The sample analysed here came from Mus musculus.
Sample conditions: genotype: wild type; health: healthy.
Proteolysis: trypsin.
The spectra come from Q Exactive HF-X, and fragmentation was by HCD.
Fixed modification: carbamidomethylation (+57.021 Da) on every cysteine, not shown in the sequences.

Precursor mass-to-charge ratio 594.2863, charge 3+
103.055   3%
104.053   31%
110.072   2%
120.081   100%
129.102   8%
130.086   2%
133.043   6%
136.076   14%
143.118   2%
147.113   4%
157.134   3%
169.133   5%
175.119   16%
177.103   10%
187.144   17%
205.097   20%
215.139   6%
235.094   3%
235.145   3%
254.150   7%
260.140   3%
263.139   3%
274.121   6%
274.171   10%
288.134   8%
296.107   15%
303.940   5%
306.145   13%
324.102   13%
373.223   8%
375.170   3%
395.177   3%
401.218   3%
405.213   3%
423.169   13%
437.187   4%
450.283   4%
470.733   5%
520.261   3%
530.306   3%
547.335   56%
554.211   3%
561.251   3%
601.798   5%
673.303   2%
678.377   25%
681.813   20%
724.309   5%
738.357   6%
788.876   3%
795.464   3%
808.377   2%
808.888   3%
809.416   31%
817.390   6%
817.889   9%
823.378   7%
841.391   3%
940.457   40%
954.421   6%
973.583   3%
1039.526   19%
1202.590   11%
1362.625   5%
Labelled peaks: 175.12 is y1, 450.28 is y3, 547.34 is y4, 274.17 is y4++, 678.38 is y5, 809.42 is y6, 405.21 is y6++, 940.46 is y7, 470.73 is y7++, 1039.53 is y8, 520.26 is y8++, 1202.59 is y9, 601.80 is y9++, 1362.63 is y10, 681.81 is y10++, 738.36 is y11++, 788.88 is y12++, 817.39 is y13++, 205.10 is b2, 306.15 is b3, 841.39 is b7, 530.31 is y4-NH3, 673.30 is y10-NH3++, 808.38 is y13-H2O++, 288.13 is b3-H2O, 401.22 is b4-H2O, 561.25 is b5-H2O, 724.31 is b6-H2O, 823.38 is b7-H2O, 954.42 is b8-H2O, 177.10 is a2, 187.14 is int. TI-CO, 215.14 is int. TI, 235.15 is int. YV-CO, 263.14 is int. YV, 274.12 is int. IC, 296.11 is int. CY-CO, 324.10 is int. CY, 373.22 is int. PFK, 375.17 is int. TIC, 423.17 is int. CYV, 437.19 is int. ICY, 554.21 is int. CYVM, 104.05 is imm(M), 120.08 is imm(F), 133.04 is imm(C(cam)), 136.08 is imm(Y), 817.89 is y13++ 13C
Leading candidate: FGTICYVMMMPFKR (confident, 99%)
Chemical formula: C81H125N19O18S4; Calculated monoisotopic mass: 1779.8333 Da; Precursor mass error: +2.1 ppm; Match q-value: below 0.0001; Protein's organism: Mus musculus; Observed mass: 1779.837 Da; Residues whose order the peaks leave open: F12-K13